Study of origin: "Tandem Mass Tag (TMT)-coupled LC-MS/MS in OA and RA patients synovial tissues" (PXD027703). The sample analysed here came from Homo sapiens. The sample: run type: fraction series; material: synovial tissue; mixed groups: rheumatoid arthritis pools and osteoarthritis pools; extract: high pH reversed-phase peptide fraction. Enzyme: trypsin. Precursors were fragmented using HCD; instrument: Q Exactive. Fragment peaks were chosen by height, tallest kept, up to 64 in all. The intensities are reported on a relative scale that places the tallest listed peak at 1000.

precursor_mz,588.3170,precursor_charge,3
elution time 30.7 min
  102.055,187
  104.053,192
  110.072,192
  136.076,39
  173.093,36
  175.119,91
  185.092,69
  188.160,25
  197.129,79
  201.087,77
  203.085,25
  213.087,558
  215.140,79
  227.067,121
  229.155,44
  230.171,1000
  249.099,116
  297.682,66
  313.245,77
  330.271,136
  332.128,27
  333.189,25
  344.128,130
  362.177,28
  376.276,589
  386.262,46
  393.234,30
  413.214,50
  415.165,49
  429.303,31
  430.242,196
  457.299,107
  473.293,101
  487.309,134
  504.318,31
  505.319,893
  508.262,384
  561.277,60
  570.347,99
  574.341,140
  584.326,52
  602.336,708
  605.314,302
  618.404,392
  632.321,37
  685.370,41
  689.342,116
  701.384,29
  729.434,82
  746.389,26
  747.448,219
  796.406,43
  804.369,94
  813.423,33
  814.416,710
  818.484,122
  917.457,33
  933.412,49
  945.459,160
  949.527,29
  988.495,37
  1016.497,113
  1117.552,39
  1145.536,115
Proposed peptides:
1. [+42.0106]-SDK[+229.1629]PDMAEIEK[+229.1629] [0.99]
Elemental formula: C70[13C]8H129N15[15N]2O26S | Theoretical neutral mass: 1761.9224 Da | Precursor error: +3.8 ppm | Backbone bonds with an ion: 7 of 10 | Protein match: Thymosin beta-4 (TMSB4X, P62328) | Taxon: Homo sapiens | Precursor neutral mass: 1761.929 Da
Fragment ions: a(1)+ (102.06) | Imm-M (104.05) | internal AE-CO (173.09) | internal PD-CO (185.09) | internal AE (201.09) | internal MA (203.09) | internal PD (213.09) | b(2)-H2O+ (227.07) | intact tag (230.17) | internal MAE (332.13) | internal PDM (344.13) | y(1)+ (376.28) | internal PDMA (415.17) | internal DK[+229.1629] (473.29) | y(2)-H2O+ (487.31) | y(2)+ (505.32) | internal DK[+229.1629]P (570.35) | a(3)+ (574.34) | b(3)-H2O+ (584.33) | b(3)+ (602.34) | y(3)+ (618.40) | internal DK[+229.1629]PD (685.37) | internal K[+229.1629]PDM (701.38) | y(4)-H2O+ (729.43) | y(4)+ (747.45) | b(5)-H2O+ (796.41) | b(5)+ (814.42) | y(5)+ (818.48) | a(6)+ (917.46) | b(6)+ (945.46) | y(6)+ (949.53) | a(7)+ (988.50) | b(7)+ (1016.50) | b(8)+ (1145.54)